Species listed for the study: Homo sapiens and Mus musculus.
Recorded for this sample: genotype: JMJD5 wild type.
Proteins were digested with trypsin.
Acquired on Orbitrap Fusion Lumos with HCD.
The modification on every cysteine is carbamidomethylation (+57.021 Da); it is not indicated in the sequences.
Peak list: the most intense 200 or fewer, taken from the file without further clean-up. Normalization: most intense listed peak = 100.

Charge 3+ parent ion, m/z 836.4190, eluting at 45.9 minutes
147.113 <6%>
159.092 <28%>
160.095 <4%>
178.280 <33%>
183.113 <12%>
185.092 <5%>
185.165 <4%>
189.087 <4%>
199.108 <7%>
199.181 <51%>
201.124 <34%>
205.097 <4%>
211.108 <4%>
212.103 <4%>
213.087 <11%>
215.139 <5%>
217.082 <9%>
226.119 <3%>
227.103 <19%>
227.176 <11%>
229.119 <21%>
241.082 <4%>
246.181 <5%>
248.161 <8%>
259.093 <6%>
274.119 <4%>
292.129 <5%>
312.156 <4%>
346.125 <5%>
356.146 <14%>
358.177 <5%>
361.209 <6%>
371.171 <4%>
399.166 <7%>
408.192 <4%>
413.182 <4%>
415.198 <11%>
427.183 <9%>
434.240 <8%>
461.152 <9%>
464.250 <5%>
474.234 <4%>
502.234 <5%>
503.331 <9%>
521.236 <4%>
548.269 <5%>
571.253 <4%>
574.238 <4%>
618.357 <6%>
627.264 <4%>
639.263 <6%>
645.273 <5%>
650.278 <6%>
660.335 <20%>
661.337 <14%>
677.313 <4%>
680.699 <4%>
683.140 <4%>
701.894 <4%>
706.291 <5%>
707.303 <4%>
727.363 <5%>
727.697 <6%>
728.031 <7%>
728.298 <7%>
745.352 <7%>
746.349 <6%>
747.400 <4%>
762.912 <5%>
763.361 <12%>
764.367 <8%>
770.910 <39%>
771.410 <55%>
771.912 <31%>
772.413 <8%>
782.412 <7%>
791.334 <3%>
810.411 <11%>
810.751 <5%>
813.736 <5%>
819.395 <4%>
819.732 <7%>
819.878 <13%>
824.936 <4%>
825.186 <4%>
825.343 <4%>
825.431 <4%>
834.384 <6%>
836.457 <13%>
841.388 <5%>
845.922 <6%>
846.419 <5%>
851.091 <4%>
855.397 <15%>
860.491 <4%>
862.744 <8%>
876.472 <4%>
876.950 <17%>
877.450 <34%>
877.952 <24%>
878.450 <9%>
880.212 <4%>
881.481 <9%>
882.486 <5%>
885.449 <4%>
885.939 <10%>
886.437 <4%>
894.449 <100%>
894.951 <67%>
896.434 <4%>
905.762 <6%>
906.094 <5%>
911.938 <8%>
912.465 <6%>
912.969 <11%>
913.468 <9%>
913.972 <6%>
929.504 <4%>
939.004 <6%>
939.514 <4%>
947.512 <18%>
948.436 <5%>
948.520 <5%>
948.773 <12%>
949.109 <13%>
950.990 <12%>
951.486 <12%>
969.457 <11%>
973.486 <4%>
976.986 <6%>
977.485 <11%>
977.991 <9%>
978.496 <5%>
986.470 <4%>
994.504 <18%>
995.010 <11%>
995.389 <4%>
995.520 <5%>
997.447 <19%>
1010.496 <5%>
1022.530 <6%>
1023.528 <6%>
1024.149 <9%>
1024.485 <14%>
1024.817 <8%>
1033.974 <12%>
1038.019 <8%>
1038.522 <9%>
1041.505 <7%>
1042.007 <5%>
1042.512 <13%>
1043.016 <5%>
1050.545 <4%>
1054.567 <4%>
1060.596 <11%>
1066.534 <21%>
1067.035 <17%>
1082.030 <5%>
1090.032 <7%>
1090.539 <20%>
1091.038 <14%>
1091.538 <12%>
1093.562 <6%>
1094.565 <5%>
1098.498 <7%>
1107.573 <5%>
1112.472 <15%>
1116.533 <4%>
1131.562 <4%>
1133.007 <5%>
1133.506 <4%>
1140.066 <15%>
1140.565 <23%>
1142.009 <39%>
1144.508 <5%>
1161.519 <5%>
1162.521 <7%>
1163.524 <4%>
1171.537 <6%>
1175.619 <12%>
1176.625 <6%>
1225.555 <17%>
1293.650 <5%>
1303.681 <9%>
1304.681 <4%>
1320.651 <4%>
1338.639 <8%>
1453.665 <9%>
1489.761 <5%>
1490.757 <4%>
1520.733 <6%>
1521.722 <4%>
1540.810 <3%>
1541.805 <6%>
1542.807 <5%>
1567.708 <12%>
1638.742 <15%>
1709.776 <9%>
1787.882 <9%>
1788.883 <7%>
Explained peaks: 147.113 [y1 +K], 503.331 [y4 +SRL], 618.357 [y5 +D], 747.400 [y6 +E], 860.491 [y7 +L], 947.512 [y8 +S], 1060.596 [y9 +I], 1175.619 [y10 +D], 1303.681 [y11 +Q], 1489.761 [y12 +W], 845.922 [y14^2 +SN], 1787.882 [y15 +P], 894.449 [y15^2], 950.990 [y16^2 +L], 994.504 [y17^2 +S], 1038.019 [y18^2 +S], 1066.534 [y19^2 +G], 1140.066 [y20^2 +F], 229.119 [b2 +EV], 929.504 [y8-18], 885.449 [y15-18^2], 885.939 [y15-17^2], 1131.562 [y20-17^2], 211.108 [b2-18], 358.177 [b3-18], 415.198 [b4-18], 502.234 [b5-18], 201.124 [a2], 274.119 [int(FGS-18)], 292.129 [int(FGS)], 728.298 [int(PSNWQD)], 159.092 [immonium W], 160.095 [immonium W iso1], 846.419 [y14^2 iso1], 886.437 [y15-17^2 iso1], 894.951 [y15^2 iso1], 948.520 [y8 iso1], 951.486 [y16^2 iso1], 995.010 [y17^2 iso1], 995.520 [y17^2 iso2], 1038.522 [y18^2 iso1], 1067.035 [y19^2 iso1], 1140.565 [y20^2 iso1], 1176.625 [y10 iso1], 1304.681 [y11 iso1], 1490.757 [y12 iso1], 1788.883 [y15 iso1]
Rank 1: EVFGSSLPSNWQDISLEDSRLK
P(correct): 99%
Modifications: none; Chemical formula: C110H171N29O38; Calculated mass: 2506.2340 Da; Precursor mass error: +0.5 ppm; Matched intensity: 31%; Backbone bonds with an ion: 17 of 21; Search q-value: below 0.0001; Neutral mass: 2506.235 Da; Residues whose order the peaks leave open: E1-V2, S9-N10, S19-L21